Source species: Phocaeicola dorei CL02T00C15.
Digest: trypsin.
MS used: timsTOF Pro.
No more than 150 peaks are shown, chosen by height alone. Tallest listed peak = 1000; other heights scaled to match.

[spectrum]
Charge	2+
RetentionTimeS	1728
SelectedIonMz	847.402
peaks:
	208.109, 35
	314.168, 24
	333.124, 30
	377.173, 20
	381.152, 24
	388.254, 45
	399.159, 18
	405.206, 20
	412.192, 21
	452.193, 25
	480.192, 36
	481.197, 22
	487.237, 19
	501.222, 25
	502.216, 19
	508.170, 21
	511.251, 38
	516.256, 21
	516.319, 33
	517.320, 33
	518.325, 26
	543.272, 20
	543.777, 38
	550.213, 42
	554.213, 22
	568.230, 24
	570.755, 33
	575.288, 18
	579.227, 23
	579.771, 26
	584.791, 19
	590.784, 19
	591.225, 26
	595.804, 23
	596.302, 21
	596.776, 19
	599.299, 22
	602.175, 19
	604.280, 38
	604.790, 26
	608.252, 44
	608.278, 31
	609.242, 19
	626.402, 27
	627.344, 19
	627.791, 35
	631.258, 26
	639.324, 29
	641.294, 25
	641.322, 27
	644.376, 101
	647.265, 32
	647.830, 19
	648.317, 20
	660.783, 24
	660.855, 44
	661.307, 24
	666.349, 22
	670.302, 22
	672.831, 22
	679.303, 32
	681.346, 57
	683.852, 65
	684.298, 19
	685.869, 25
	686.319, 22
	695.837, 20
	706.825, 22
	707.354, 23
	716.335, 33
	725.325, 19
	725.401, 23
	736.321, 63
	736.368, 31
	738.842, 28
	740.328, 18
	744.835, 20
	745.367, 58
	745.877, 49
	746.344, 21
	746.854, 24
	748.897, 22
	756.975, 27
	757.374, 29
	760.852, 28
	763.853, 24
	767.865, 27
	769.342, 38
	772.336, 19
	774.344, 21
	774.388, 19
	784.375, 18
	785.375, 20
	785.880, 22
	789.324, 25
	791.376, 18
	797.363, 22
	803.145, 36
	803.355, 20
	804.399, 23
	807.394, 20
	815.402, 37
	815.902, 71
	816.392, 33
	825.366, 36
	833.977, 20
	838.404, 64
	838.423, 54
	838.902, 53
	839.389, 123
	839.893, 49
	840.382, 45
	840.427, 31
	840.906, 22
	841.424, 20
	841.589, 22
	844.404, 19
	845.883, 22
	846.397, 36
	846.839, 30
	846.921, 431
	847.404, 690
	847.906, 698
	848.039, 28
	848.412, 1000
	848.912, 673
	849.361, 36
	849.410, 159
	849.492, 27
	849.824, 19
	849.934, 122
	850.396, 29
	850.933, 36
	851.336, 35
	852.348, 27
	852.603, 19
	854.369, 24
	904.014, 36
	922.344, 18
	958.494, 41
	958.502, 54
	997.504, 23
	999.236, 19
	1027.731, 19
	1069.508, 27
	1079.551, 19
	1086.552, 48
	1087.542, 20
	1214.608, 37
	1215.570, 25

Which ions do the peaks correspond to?
388.25 = y3, 516.32 = y4, 644.38 = y5, 958.49 = y8, 1086.55 = y9, 543.78 = y9++, 1214.61 = y10, 681.35 = y11++, 745.37 = y12++, 333.12 = b3, 480.19 = b4, 608.25 = b5, 736.32 = b6, 851.34 = b7, 627.34 = y5-NH3, 1069.51 = y9-NH3, 599.30 = y10-NH3++, 672.83 = y11-NH3++, 736.37 = y12-H2O++, 591.23 = b5-NH3, 815.40 = parent-CH4SO++, 838.40 = parent-H2O++, 847.40 = parent++, 481.20 = b4 isotope, 815.90 = parent-CH4SO++ isotope, 838.90 = parent-H2O++ isotope, 847.91 = parent++ isotope, 848.41 = parent++ 2nd isotope, 848.91 = parent++ 3rd isotope

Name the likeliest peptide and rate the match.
{"GM(+15.99)QFQQDAQQQLQK": "confident, 99%"}

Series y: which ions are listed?
y3, y4, y5, y8, y9, y10, y11 and y12.

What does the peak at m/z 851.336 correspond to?
The peak at m/z 851.336 comes from b7, that is, the first 7 residues (GMQFQQD), charge 1+.

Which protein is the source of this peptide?
OmpH family outer membrane protein (FSA04_16420, A0A5C6K6X2), residues 95 to 108 (shared; other genes: 1).